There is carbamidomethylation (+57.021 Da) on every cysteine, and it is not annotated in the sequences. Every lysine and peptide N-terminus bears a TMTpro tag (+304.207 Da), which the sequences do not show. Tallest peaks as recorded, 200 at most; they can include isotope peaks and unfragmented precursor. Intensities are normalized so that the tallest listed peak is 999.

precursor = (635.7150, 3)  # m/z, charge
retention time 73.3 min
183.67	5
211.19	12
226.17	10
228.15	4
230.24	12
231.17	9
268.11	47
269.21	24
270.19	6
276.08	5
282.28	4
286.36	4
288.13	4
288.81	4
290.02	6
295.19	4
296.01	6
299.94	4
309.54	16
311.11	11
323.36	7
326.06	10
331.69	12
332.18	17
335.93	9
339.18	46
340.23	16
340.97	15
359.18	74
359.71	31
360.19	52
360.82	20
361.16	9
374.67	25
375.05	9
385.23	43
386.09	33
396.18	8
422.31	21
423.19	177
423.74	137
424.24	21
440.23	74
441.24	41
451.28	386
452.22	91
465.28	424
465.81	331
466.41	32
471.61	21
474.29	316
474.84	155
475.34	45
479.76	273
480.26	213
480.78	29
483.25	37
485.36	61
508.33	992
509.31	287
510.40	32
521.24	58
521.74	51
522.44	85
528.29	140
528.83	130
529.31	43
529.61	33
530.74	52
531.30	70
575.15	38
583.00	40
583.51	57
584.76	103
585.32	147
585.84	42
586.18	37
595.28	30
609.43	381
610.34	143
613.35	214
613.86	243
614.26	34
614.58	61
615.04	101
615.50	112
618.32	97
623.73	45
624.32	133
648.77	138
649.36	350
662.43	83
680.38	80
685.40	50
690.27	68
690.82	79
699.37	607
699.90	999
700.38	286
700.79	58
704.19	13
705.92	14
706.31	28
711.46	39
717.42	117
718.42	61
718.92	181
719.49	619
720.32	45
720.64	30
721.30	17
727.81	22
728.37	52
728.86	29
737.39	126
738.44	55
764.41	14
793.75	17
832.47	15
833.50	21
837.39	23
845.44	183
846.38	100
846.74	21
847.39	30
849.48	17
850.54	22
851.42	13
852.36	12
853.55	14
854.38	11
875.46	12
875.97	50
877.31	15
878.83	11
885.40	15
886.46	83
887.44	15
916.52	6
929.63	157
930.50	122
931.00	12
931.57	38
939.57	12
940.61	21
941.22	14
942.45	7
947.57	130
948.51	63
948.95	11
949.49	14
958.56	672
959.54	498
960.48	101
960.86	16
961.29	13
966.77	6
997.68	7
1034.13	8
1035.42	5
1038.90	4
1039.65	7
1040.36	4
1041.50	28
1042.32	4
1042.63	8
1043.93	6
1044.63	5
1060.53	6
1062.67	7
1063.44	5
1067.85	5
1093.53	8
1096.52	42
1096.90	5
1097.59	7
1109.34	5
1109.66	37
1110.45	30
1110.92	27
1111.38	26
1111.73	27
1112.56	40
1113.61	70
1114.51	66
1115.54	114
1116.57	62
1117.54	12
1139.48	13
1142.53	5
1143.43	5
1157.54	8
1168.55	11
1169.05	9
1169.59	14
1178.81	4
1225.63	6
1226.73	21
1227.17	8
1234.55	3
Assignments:
423.19: b5^2
451.28: y1
452.22: y1 13C
465.28: y7-H2O^2
474.29: y7^2
479.76: b6^2
508.33: y2
509.31: y2 13C
521.24: b2
528.29: b7^2
585.32: b8^2
609.43: y3
610.34: y3 13C
613.86: b9^2
618.32: b3
649.36: b10^2
662.43: y4-H2O
680.38: y4
699.37: b11^2 or b4-H2O
717.42: b4
718.42: b4 13C
718.92: b12-H2O^2
737.39: y5
738.44: y5 13C
845.44: b5
846.38: b5 13C
850.54: y6
851.42: y6 13C
947.57: y7
948.51: y7 13C
958.56: b6
959.54: b6 13C
Assignment: SEPVQLPLGATGK
Chance of being right: 0.99
Lower-ranked matches: -
PTMs: only the fixed ones | Monoisotopic mass: 1904.1228 Da | Mass error: +0.2 ppm | Cleavages seen: 11 of 12 | Source protein: Secreted protein (KY5_3790c, A0A291QB71) | Measured neutral mass: 1904.123 Da

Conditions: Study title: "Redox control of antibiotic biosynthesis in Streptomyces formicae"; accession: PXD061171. The biological source of the sample is Streptomyces formicae. Sample conditions: material: whole-cell biomass; medium: SFM agar; time: 5 days growth. The digesting enzyme was trypsin. The instrument was Orbitrap Eclipse, and the fragmentation method was CID. The fragment scans are low resolution (about ±0.5 m/z).